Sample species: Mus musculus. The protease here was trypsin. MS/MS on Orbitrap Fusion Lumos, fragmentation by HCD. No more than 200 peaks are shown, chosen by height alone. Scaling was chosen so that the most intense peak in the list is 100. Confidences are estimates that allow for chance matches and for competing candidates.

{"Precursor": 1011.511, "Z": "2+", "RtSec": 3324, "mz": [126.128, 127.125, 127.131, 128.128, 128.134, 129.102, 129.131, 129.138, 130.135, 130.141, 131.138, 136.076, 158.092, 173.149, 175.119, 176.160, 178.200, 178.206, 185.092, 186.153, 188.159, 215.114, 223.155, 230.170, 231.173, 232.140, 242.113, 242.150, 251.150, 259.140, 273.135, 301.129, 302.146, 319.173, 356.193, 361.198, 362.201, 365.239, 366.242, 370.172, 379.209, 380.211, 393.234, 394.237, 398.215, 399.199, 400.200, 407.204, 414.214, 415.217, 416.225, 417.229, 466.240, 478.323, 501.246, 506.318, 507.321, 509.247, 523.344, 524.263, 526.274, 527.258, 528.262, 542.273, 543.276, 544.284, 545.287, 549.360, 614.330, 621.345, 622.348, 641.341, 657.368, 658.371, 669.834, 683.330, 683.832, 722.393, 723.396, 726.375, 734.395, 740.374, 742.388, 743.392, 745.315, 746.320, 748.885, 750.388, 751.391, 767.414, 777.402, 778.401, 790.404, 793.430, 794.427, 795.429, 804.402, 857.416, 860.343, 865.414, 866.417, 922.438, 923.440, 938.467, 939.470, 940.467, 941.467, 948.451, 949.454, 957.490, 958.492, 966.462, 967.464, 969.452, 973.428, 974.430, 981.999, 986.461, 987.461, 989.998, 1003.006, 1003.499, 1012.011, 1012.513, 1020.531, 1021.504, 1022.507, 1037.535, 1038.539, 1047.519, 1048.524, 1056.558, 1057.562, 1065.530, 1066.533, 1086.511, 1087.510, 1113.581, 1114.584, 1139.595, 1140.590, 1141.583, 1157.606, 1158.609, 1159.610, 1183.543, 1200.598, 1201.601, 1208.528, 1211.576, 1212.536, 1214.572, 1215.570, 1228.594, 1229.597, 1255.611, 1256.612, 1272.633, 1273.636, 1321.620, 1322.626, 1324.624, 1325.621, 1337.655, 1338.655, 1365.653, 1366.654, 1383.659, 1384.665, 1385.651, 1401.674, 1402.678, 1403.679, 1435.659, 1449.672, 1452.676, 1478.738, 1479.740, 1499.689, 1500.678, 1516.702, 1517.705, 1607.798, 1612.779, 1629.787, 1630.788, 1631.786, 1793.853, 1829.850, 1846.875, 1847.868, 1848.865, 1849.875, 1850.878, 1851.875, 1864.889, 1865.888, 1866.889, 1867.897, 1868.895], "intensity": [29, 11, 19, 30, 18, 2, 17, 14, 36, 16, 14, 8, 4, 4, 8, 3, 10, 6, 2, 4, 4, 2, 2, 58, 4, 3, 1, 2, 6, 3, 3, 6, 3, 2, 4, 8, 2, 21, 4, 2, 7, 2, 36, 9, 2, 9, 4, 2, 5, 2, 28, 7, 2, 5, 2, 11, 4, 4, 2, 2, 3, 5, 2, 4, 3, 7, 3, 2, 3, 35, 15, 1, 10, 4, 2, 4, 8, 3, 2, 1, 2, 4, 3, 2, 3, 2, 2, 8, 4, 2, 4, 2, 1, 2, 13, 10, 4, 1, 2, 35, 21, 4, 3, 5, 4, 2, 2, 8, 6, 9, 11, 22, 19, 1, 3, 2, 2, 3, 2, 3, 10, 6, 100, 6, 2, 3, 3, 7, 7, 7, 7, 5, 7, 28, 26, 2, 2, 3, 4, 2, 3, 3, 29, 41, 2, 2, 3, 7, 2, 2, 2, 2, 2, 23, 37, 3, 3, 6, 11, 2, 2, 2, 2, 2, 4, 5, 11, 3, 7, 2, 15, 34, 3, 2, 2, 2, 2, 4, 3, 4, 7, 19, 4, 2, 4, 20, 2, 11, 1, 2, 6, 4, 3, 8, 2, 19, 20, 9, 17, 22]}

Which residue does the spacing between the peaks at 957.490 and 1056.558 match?
A gap of 99.068 fits valine (V), residue mass 99.068.

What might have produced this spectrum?
(+229.16)-YLDEDTVYHLQPSGR (prob. 99%)

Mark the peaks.
175.119 = y_1, 232.140 = y_2, 319.173 = y_3, 416.225 = y_4, 544.284 = y_5, 657.368 = y_6, 794.427 = y_7, 957.490 = y_8, 1056.558 = y_9, 1157.606 = y_10, 1272.633 = y_11, 1401.674 = y_12, 1516.702 = y_13, 1629.787 = y_14, 393.234 = b_1, 506.318 = b_2, 621.345 = b_3, 750.388 = b_4, 865.414 = b_5, 966.462 = b_6, 1065.530 = b_7, 1228.594 = b_8, 1365.653 = b_9, 683.330 = b_9(2+), 1478.738 = b_10, 158.092 = y_1-NH3, 215.114 = y_2-NH3, 302.146 = y_3-NH3, 398.215 = y_4-H2O, 399.199 = y_4-NH3, 526.274 = y_5-H2O, 527.258 = y_5-NH3, 777.402 = y_7-NH3, 1038.539 = y_9-H2O, 1139.595 = y_10-H2O, 1140.590 = y_10-NH3, 1255.611 = y_11-NH3, 1383.659 = y_12-H2O, 1499.689 = y_13-NH3, 948.451 = b_6-H2O, 1047.519 = b_7-H2O, 365.239 = a_1, 478.323 = a_2, 722.393 = a_4, 938.467 = a_6, 1037.535 = a_7, 1200.598 = a_8, 1337.655 = a_9, 1003.006 = precursor-NH3(2+), 185.092 = internal-PS, 223.155 = internal-HL-CO, 242.113 = internal-PSG, 242.150 = internal-LQ, 251.150 = internal-HL, 273.135 = internal-YH-CO, 301.129 = internal-YH, 370.172 = internal-QPSG, 379.209 = internal-HLQ, 400.200 = internal-VYH, 414.214 = internal-YHL, 501.246 = internal-TVYH, 542.273 = internal-YHLQ, 136.076 = immonium Y, 230.170 = intact tag, 126.128 = tag reporter, 127.125 = tag reporter, 127.131 = tag reporter, 128.128 = tag reporter, 128.134 = tag reporter, 129.131 = tag reporter, 129.138 = tag reporter, 130.135 = tag reporter, 130.141 = tag reporter, 131.138 = tag reporter, 231.173 = intact tag 13C, 366.242 = a_1 13C, 380.211 = internal-HLQ 13C, 394.237 = b_1 13C, 415.217 = internal-YHL 13C, 417.229 = y_4 13C, 507.321 = b_2 13C, 528.262 = y_5-NH3 13C, 543.276 = internal-YHLQ 13C, 545.287 = y_5 13C, 622.348 = b_3 13C, 658.371 = y_6 13C, 723.396 = a_4 13C, 751.391 = b_4 13C, 778.401 = y_7-NH3 13C, 795.429 = y_7 13C, 866.417 = b_5 13C, 939.470 = a_6 13C, 940.467 = a_6 13C2, 941.467 = a_6 13C3, 949.454 = b_6-H2O 13C, 958.492 = y_8 13C, 967.464 = b_6 13C, 1003.499 = precursor-NH3(2+) 13C, 1048.524 = b_7-H2O 13C, 1066.533 = b_7 13C, 1158.609 = y_10 13C, 1159.610 = y_10 13C2, 1256.612 = y_11-NH3 13C

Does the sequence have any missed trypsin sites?
None.

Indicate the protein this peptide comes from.
S-adenosylmethionine synthase isoform type-1 (Mat1a, Q91X83), residues 236 to 250.

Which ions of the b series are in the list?
b1, b2, b3, b4, b5, b6, b7, b8, b9 and b10.

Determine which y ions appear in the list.
y1, y2, y3, y4, y5, y6, y7, y8, y9, y10, y11, y12, y13 and y14.